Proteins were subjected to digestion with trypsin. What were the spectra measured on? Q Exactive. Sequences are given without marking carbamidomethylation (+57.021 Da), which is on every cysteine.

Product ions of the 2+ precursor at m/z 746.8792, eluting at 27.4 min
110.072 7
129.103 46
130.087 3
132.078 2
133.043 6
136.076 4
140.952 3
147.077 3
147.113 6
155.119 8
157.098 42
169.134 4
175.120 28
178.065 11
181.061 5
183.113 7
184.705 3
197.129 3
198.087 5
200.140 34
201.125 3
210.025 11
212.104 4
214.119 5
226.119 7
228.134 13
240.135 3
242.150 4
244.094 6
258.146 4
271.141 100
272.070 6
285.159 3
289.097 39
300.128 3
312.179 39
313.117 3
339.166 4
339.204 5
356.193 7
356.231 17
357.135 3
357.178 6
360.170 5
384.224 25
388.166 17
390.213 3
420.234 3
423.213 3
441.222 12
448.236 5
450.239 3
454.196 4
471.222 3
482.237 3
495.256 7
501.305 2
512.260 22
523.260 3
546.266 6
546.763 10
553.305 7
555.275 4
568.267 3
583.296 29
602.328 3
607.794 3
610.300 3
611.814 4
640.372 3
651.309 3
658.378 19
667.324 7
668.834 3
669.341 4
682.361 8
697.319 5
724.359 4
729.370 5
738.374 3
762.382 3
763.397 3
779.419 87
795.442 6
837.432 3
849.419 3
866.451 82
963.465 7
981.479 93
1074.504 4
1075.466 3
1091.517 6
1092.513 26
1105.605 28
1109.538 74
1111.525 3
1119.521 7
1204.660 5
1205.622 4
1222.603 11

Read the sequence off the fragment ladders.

Precursor record: m/z 746.8792 | charge 2+ | neutral mass 1491.744 Da.

y ladder as read from the C-terminus, with water plus a proton (19.018) as the base:
y1 175.120: +156.102 = R
y2 312.179: +137.059 = H
y3 441.222: +129.043 = E
y4 512.260: +71.038 = A
y5 583.296: +71.036 = A
y6 682.361: +99.065 = V
y7 779.419: +97.058 = P
y8 866.451: +87.032 = S
y9 981.479: +115.028 = D
y10 1109.538: +128.059 = Q
Remaining mass between the last y ion and MH+: 383.21 = a gap (residues unknown)

Stepping through the b ions from the N-terminus, beginning from a proton (1.007):
b 157.098: +156.091 = a mass that would fit R, or G + V
b 271.141: +114.043 = N
b 384.224: +113.083 = L/I

Combined: <gap 156.091>NLQDSPVAAEHR. These steps give only the mass of each gap. Mass does not tell L from I, so L stands for either.

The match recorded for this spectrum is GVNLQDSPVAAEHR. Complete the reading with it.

- GV: calculated 156.090, observed 156.091
Whole peptide: calculated 1491.743 Da, measured 1491.744.

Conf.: firm
Identified fragments:
175.120  y1
312.179  y2
441.222  y3
512.260  y4
583.296  y5
682.361  y6
779.419  y7
390.213  y7^2+
866.451  y8
981.479  y9
1109.538  y10
555.275  y10^2+
611.814  y11^2+
668.834  y12^2+
157.098  b2
271.141  b3
384.224  b4
423.213  y3-H2O
849.419  y8-NH3
963.465  y9-H2O
482.237  y9-H2O^2+
1091.517  y10-H2O
1092.513  y10-NH3
546.266  y10-H2O^2+
546.763  y10-NH3^2+
495.256  b5-NH3
697.319  b7-NH3
651.309  b13-NH3^2+
129.103  a2
356.231  a4
738.374  precursor-NH3^2+
169.134  PV-CO internal
197.129  PV internal
200.140  NL-CO internal
214.119  VN internal
228.134  NL internal
242.150  LQ internal
244.094  QD internal
339.204  PVAA internal
356.193  NLQ internal
357.178  LQD internal
471.222  NLQD internal
110.072  imm(H)
669.341  y12^2+ iso1